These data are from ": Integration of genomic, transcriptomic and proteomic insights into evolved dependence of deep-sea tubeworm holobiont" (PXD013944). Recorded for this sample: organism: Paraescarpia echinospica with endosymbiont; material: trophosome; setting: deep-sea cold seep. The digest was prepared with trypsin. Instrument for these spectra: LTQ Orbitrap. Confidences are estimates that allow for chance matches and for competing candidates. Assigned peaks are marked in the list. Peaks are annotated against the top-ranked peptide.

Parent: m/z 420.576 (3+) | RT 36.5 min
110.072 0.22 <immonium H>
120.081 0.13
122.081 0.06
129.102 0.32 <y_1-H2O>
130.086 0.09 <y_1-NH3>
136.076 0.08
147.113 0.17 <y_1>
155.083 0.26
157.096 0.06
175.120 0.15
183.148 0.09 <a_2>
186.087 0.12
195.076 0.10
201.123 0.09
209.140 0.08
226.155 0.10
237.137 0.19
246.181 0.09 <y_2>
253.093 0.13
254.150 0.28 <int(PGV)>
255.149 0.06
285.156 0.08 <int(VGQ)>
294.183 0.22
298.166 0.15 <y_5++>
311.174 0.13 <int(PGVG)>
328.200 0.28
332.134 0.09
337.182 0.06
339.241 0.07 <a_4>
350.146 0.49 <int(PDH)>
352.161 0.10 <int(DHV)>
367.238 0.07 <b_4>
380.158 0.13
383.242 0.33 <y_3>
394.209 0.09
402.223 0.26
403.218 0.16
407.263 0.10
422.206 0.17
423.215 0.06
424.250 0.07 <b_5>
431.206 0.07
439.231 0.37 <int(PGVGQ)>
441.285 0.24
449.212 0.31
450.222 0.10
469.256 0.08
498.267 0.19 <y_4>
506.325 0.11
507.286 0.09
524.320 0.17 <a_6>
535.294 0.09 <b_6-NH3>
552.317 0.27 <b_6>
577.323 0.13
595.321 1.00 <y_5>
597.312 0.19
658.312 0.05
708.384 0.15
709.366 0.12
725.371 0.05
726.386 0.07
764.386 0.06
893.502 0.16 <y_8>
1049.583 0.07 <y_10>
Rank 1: LPGVGQLPDHVK
Match confidence: 99%
Theoretical neutral mass: 1258.7034 Da | Intensity explained: 50% | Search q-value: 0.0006 | Precursor neutral mass: 1258.706 Da | Order taken from the database: L1-P2, G3-V4